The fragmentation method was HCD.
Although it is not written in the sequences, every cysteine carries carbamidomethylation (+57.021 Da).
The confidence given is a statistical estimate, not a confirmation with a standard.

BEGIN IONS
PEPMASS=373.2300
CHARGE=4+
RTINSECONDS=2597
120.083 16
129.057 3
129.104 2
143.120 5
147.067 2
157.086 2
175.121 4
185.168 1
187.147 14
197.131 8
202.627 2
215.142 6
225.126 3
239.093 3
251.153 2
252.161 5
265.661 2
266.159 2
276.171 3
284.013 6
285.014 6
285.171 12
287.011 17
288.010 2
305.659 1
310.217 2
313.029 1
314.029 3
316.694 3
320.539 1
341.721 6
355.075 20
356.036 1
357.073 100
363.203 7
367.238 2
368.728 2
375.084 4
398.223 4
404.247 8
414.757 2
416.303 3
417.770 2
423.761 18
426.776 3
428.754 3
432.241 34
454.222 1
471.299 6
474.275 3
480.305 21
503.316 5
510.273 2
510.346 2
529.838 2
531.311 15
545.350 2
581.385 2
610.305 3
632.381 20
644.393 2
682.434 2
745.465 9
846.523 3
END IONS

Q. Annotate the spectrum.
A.
immonium F	120.083
y1	175.121
internal LT-CO	187.147
internal LT-H2O	197.131
internal LT	215.142
b4²⁺	266.159
b2	285.171
y5²⁺	316.694
y8³⁺	320.539
prec-H2O⁴⁺	368.728
a3	404.247
y7-H2O²⁺	414.757
y3	416.303
y7²⁺	423.761
b3	432.241
y8-H2O²⁺	471.299
y8²⁺	480.305
a4	503.316
y9²⁺	529.838
b4	531.311
y4	545.350
y5	632.381
b5	644.393
y6	745.465
y7	846.523

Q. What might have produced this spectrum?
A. RQFVLTLSELKR
Est. probability: 0.99

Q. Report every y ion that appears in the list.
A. y1, y3, y4, y5, y6, y7, y8 and y9.